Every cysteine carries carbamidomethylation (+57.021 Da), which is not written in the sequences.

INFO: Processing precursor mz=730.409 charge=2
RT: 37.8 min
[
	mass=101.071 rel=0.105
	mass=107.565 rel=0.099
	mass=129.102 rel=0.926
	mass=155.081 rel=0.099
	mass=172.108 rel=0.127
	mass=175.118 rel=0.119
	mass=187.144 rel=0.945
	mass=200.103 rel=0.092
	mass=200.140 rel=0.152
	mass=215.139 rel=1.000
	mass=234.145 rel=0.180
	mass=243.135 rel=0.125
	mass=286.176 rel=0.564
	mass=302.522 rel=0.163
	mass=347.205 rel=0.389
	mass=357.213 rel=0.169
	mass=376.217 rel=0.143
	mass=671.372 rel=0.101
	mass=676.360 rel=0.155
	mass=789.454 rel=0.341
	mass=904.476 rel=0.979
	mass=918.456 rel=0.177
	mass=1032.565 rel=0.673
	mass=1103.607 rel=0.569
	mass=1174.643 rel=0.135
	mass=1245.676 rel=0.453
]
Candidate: TLAAAKDITLDTAR (almost certain, 99%)
Modified residues: none
Calculated mass: 1458.8042 Da
Share of listed intensity explained: 75%
Precursor neutral mass: 1458.803 Da
Stretches of unproven order: T1-L2, T9-D11, T12-A13
Marked peaks:
- y1, 175.118
- a2, 187.144
- internal AK, 200.140
- b2, 215.139
- b3, 286.176
- y3, 347.205
- b4, 357.213
- b7, 671.372
- y6, 676.360
- y7, 789.454
- y8, 904.476
- y9, 1032.565
- y10, 1103.607
- y11, 1174.643
- y12, 1245.676

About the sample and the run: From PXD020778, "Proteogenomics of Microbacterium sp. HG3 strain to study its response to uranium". Sample origin: Microbacterium sp. Sample details: strain: HG3. The protease here was trypsin. Run on Q Exactive HF.